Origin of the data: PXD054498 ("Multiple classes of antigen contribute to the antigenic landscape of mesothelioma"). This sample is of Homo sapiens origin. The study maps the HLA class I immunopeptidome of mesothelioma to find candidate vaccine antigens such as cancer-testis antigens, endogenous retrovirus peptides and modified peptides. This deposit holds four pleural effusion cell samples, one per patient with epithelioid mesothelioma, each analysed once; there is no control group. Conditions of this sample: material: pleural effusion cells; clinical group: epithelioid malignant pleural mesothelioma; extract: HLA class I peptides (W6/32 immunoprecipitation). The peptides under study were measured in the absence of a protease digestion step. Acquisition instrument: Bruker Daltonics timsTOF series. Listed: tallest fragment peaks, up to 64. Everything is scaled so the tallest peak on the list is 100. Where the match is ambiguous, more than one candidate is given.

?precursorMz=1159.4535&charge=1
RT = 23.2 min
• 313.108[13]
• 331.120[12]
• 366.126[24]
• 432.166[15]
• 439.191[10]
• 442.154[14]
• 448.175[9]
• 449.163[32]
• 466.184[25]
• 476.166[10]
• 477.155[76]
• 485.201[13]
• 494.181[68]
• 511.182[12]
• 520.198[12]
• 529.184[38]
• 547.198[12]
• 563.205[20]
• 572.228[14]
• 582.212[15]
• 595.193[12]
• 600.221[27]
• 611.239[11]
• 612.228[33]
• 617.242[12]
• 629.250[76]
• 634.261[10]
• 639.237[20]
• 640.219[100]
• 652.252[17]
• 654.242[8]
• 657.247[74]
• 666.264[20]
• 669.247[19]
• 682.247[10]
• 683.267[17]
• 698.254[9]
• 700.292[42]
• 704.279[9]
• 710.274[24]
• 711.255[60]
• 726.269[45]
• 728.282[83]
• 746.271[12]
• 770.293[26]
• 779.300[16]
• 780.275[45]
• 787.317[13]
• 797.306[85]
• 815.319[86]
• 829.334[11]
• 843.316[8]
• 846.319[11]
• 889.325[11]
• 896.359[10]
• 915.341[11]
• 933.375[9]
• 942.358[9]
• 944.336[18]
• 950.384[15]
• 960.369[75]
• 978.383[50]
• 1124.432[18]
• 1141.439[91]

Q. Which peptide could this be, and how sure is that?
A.
* QSDYYASYY	very high

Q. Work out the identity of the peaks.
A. 331.120 = b3, 366.126 = internal-SDY, 432.166 = y3, 442.154 = internal-DYY, 466.184 = a4, 476.166 = b4-H2O, 477.155 = b4-NH3, 485.201 = y4-H2O, 494.181 = b4, 529.184 = internal-SDYY, 629.250 = a5, 639.237 = b5-H2O, 640.219 = b5-NH3, 657.247 = b5, 666.264 = y5, 700.292 = a6, 710.274 = b6-H2O, 711.255 = b6-NH3, 728.282 = b6, 787.317 = a7, 797.306 = b7-H2O, 815.319 = b7, 829.334 = y6, 944.336 = y7, 950.384 = a8, 960.369 = b8-H2O, 978.383 = b8, 1141.439 = prec-H2O

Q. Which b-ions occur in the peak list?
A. b3, b4, b5, b6, b7 and b8.